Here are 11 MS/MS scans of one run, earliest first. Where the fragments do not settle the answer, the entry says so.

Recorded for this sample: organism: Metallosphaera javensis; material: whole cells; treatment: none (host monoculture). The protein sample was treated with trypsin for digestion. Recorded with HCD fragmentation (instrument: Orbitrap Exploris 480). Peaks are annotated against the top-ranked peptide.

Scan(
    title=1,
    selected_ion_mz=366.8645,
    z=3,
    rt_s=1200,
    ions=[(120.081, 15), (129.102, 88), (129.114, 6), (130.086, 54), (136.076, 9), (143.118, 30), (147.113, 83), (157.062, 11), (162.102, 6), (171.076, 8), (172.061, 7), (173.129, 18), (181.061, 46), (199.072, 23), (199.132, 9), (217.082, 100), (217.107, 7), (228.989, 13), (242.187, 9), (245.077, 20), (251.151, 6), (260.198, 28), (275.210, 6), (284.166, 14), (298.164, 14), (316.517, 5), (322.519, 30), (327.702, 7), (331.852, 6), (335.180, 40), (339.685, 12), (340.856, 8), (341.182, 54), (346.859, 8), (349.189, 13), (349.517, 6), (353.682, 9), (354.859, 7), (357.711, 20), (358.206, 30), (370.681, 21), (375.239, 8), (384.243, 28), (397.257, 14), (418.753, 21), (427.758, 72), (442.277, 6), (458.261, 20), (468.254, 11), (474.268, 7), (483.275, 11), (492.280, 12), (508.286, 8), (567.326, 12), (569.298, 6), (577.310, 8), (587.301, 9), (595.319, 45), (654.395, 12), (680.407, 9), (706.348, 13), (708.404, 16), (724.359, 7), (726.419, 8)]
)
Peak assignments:
y1-H2O+	129.102
y1-NH3+	130.086
y1+	147.113
y3++	199.132
a2+	217.082
y2-H2O+	242.187
b2+	245.077
y2+	260.198
y5++	327.702
y6-H2O++	375.239
y6++	384.243
y3+	397.257
y7-H2O++	418.753
y7++	427.758
ESLK internal	458.261
y8-H2O++	483.275
y8++	492.280
y4-H2O+	508.286
y5+	654.395
Candidate: DESLKD(me)HLK
Confidence in the match: favoured, 65%
Next best: DESLK(me)DHLK, outside chance, 20%
Too few site-determining ions to place the modification firmly.

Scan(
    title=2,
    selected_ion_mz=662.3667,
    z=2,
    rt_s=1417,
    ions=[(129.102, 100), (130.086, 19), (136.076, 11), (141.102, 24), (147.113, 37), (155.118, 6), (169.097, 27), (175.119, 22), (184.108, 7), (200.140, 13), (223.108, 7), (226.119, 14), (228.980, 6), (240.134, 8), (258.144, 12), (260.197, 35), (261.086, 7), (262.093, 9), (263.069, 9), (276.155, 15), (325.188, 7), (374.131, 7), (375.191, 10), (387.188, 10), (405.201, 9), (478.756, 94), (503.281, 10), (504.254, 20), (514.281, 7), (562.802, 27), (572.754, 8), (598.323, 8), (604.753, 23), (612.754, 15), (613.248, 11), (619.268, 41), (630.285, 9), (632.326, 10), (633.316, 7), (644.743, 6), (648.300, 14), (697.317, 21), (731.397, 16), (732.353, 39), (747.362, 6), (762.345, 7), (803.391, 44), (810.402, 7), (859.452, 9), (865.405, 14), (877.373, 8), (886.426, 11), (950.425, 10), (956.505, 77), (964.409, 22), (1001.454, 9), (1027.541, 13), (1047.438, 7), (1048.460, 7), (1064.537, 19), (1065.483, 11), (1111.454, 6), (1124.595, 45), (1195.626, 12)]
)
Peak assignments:
y1-H2O+	129.102
y1-NH3+	130.086
y1+	147.113
b2+	200.140
APA internal	240.134
y2+	260.197
PQV internal	325.188
y9++	478.756
y5+	503.281
y11++	562.802
y12++	598.323
y6+	632.326
y7+	731.397
y8+	859.452
y9+	956.505
y10+	1027.541
b11+	1064.537
y11+	1124.595
y12+	1195.626
Candidate: KAPAPQVQ(deam)GADLK
Confidence in the match: secure, 98%
Elemental formula: C58H98N16O19; Calculated monoisotopic mass: 1322.7194 Da

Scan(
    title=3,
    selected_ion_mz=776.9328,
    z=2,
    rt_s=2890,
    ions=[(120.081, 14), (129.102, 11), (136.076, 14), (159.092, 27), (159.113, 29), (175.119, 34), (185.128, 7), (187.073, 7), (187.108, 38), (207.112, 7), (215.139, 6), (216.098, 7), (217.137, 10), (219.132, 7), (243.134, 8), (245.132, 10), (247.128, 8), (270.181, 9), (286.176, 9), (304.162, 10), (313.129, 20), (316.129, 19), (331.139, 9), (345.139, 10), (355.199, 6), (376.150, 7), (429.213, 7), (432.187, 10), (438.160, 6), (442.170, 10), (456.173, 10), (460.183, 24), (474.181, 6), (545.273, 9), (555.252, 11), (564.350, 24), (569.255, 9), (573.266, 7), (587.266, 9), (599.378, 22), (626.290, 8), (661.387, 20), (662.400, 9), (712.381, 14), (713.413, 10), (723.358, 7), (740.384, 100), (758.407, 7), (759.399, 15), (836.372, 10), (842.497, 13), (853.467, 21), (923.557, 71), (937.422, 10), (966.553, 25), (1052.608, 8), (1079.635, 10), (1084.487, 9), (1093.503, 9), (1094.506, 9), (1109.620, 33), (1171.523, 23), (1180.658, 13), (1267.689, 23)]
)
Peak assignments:
y1-H2O+	129.102
a2+	159.113
b2+	187.108
SAG internal	216.098
b3+	286.176
SAGE internal	345.139
b4-H2O+	355.199
y5+	599.378
y6+	713.413
y8+	923.557
y9+	1052.608
y10+	1109.620
y11+	1180.658
y12+	1267.689
Candidate: SVVSAGEPLNPE(me)VIK
Confidence in the match: favoured, 80%
Next best: none of these, outside chance, 20%

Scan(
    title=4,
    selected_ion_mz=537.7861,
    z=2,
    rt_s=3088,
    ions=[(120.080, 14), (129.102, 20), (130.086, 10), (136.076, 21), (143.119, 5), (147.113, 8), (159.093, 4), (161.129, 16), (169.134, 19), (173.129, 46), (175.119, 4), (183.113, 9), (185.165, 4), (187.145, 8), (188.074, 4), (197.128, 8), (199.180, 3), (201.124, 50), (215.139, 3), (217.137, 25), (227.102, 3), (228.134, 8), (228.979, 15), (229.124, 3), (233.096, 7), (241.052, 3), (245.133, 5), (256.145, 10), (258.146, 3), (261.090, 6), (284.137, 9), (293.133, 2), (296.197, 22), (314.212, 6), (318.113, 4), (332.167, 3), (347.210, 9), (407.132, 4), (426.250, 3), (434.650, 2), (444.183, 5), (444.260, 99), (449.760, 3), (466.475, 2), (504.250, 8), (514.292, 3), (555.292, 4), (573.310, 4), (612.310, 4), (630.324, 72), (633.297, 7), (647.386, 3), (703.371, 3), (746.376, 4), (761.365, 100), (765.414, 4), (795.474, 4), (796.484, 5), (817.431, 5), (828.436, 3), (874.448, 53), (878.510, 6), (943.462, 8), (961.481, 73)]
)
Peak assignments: no ion series assigned
Candidate: unassigned

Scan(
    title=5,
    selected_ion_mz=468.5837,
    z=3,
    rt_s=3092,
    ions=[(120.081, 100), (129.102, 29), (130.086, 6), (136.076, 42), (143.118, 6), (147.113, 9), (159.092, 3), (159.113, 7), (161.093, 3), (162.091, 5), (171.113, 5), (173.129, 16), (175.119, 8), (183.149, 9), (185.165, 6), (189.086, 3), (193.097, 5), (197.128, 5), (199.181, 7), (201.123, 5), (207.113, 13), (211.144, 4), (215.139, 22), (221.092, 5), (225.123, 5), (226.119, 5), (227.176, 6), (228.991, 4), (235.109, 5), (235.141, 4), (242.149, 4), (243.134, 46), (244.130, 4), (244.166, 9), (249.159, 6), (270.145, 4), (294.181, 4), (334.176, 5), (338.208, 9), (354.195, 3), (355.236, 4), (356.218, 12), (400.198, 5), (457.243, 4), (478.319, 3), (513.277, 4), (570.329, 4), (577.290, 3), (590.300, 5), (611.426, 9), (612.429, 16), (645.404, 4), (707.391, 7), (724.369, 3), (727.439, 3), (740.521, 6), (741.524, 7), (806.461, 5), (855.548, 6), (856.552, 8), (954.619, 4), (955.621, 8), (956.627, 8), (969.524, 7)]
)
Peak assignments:
imm F	120.081
y1-H2O+	129.102
y1-NH3+	130.086
imm Y	136.076
y1+	147.113
a2+	207.113
b2+	235.109
y2+	294.181
y5++	354.195
YVH internal	400.198
y3+	457.243
y4+	570.329
y5+	707.391
y6+	806.461
y7+	969.524
Candidate: FSTVYVHLYFK
Confidence in the match: secure, 98%
Elemental formula: C71H98N14O16; Calculated monoisotopic mass: 1402.7285 Da

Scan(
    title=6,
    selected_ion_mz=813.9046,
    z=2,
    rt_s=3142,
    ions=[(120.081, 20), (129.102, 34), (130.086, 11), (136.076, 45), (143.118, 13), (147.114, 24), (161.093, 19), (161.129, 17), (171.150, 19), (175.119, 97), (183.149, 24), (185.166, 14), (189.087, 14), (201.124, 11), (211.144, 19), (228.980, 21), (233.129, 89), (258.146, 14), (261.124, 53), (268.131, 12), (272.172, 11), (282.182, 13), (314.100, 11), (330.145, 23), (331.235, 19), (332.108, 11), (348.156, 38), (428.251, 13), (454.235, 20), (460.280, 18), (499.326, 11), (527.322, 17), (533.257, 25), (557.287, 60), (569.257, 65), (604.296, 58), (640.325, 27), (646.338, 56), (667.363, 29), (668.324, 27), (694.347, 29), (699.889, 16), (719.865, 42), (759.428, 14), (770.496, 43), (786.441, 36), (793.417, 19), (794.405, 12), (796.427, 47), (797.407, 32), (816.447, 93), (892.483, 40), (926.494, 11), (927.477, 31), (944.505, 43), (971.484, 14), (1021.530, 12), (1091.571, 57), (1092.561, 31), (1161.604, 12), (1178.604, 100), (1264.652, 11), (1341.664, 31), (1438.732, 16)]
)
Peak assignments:
imm F	120.081
imm Y	136.076
y1-H2O+	143.118
a2+	161.093
y1+	161.129
b2+	189.087
a3+	258.146
b3-H2O+	268.131
SPY-H2O internal	330.145
y3+	331.235
SPY internal	348.156
y4+	460.280
y6+	646.338
y13++	719.865
y7+	759.428
y8+	816.447
y9-H2O+	926.494
y9-NH3+	927.477
y9+	944.505
y10+	1091.571
y11+	1178.604
y12+	1341.664
y13+	1438.732
Candidate: TSPYSFQGLGEEGLK(me)
Confidence in the match: outside chance, 35%
Next best: TSPYSFQGLGEE(me)GLK, outside chance, 20%; TSPYSFQGLGE(me)EGLK, outside chance, 10%; none of these, outside chance, 35%
Too few site-determining ions to place the modification firmly.

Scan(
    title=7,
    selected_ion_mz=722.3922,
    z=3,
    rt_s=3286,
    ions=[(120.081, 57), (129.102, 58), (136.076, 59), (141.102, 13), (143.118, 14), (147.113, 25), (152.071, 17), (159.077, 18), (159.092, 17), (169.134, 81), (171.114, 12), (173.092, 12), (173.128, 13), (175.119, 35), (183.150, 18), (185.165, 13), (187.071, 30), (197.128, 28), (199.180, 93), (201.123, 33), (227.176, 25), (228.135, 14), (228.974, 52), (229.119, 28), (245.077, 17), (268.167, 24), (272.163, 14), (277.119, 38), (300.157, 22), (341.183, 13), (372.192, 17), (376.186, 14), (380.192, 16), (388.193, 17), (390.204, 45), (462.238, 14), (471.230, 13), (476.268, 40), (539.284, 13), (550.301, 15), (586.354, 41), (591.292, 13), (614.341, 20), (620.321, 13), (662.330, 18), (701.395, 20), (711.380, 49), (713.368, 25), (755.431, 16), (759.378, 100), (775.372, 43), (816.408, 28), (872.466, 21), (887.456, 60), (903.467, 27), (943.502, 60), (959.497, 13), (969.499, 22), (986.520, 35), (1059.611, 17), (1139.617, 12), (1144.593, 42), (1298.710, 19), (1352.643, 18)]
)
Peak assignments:
imm F	120.081
y1-H2O+	129.102
y1+	147.113
a2+	199.180
b2+	227.176
PDK internal	341.183
y5+	586.354
y6+	701.395
b16-NH3++	887.456
y16-NH3++	903.467
y17++	969.499
y11+	1298.710
Candidate: LIDEGQPIHFSLIDPDKVK picked at isotope +1
Confidence in the match: favoured, 65%
Next best: none of these, outside chance, 35%

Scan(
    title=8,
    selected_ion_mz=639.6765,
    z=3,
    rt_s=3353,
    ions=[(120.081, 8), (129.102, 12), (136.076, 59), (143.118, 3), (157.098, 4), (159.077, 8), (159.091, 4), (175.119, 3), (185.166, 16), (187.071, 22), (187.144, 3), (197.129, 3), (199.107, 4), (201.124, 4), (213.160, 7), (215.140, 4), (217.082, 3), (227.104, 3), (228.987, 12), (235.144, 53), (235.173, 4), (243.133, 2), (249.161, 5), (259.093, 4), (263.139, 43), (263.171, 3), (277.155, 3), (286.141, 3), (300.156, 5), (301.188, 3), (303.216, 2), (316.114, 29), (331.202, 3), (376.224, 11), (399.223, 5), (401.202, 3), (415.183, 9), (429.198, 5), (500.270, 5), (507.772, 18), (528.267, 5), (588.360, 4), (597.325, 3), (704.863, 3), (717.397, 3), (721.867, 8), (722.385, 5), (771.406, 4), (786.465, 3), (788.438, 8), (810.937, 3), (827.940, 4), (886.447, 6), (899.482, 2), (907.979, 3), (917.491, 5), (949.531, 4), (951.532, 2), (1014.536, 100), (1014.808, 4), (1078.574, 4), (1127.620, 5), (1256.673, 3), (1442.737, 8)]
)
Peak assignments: no ion series assigned
Candidate: no reliable match

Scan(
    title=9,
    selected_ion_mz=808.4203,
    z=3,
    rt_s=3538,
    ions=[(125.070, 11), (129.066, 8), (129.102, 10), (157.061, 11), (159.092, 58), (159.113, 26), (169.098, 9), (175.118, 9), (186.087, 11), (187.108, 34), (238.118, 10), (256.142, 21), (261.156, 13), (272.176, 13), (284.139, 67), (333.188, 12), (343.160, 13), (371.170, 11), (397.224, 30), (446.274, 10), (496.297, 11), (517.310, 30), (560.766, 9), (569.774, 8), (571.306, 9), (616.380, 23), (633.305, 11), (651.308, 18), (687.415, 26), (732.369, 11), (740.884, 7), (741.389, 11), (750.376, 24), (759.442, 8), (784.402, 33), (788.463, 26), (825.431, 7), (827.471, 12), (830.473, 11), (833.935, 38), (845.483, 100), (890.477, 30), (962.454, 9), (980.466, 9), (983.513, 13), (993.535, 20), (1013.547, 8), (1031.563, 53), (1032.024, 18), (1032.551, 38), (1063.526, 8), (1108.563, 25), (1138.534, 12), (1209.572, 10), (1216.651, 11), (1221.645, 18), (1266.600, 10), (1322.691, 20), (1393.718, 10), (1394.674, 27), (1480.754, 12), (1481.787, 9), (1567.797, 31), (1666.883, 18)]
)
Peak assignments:
y1-H2O+	129.102
imm W	159.092
a2+	159.113
b2-H2O+	169.098
b2+	187.108
y2+	261.156
b4-H2O+	343.160
SPW internal	371.170
PWI internal	397.224
y13-NH3++	732.369
y13++	740.884
y13++ isotope	741.389
y6+	759.442
y14++	784.402
y15-NH3++	825.431
y7+	830.473
y15++	833.935
y16++	890.477
y17++	983.513
y8+	993.535
y9+	1108.563
y10+	1221.645
y11+	1322.691
y12+	1393.718
y13+	1480.754
y14+	1567.797
Candidate: VSSSPWIVSSATLDYAK(me)LNENK
Confidence in the match: favoured, 65%
Next best: VSSSPWIVSSATLDYAKLNE(me)NK, outside chance, 20%; none of these, outside chance, 15%
Too few site-determining ions to place the modification firmly.

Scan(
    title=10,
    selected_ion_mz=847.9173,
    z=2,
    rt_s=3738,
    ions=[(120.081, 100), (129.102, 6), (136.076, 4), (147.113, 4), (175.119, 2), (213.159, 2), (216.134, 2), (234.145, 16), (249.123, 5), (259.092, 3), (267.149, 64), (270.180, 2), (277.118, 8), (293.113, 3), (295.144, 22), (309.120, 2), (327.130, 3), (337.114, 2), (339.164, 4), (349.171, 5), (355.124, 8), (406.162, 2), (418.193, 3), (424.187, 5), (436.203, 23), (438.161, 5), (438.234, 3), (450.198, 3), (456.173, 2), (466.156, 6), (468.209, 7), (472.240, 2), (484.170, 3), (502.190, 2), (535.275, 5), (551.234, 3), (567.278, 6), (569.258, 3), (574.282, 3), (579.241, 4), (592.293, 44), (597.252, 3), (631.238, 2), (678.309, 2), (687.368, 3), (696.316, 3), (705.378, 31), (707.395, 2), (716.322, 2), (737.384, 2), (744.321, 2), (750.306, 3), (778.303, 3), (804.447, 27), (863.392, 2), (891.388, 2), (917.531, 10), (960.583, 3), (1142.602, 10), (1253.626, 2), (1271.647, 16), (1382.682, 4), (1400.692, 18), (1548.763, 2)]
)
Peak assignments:
imm F	120.081
y1-H2O+	129.102
y1+	147.113
IV internal	213.159
y2-H2O+	216.134
y2+	234.145
FE-CO internal	249.123
EE internal	259.092
a2+	267.149
VIG internal	270.180
FE internal	277.118
b2+	295.144
N(-nh3)GAI internal	339.164
y3+	349.171
EN(-nh3)GA internal	355.124
FEE internal	406.162
y4-H2O+	418.193
b3+	424.187
y4+	436.203
y5+	535.275
y6-H2O+	574.282
y6+	592.293
y7-H2O+	687.368
y7+	705.378
a7+	750.306
b7+	778.303
y8+	804.447
a8+	863.392
b8+	891.388
y9+	917.531
y12+	1142.602
y13-H2O+	1253.626
y13+	1271.647
y14-H2O+	1382.682
y14+	1400.692
Candidate: FFEEN(-nh3)GAIVIGVSDSK
Confidence in the match: favoured, 70%
Next best: none of these, outside chance, 30%

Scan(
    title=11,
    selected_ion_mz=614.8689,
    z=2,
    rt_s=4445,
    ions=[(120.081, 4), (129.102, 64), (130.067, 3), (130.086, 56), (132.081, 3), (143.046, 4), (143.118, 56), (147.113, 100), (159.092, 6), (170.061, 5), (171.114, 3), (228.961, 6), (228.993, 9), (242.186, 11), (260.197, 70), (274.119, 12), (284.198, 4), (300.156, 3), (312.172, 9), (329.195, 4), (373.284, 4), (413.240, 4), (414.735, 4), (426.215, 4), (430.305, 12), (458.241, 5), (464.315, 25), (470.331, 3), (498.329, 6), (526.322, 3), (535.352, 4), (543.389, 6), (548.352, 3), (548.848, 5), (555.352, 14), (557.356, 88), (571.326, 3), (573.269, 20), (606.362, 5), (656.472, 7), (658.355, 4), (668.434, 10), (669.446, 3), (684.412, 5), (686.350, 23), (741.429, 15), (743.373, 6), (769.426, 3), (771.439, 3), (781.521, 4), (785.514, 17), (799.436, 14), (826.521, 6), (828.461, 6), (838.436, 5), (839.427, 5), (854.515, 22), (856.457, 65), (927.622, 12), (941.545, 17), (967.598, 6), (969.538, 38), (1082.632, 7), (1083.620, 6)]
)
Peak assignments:
y1-H2O+	129.102
y1-NH3+	130.086
LG-CO internal	143.118
y1+	147.113
imm W	159.092
LG internal	171.114
y2-H2O+	242.186
y2+	260.197
a2+	274.119
LLG internal	284.198
y3+	373.284
ELLG internal	413.240
b3-H2O+	426.215
y4+	430.305
WK(me)E internal	458.241
y8++	464.315
K(me)ELL internal	498.329
y5+	543.389
y9-H2O++	548.352
y9-NH3++	548.848
y9++	557.356
WK(me)EL internal	571.326
b4+	573.269
parent-NH3++	606.362
y6+	656.472
a5+	658.355
b5+	686.350
a6+	771.439
y7+	785.514
b6+	799.436
a7+	828.461
b7-H2O+	838.436
b7-NH3+	839.427
b7+	856.457
y8+	927.622
a8+	941.545
b8+	969.538
b9+	1082.632
Candidate: DWK(me)ELLGILK
Confidence in the match: probable, 90%
Elemental formula: C59H97N13O15; Calculated monoisotopic mass: 1227.7227 Da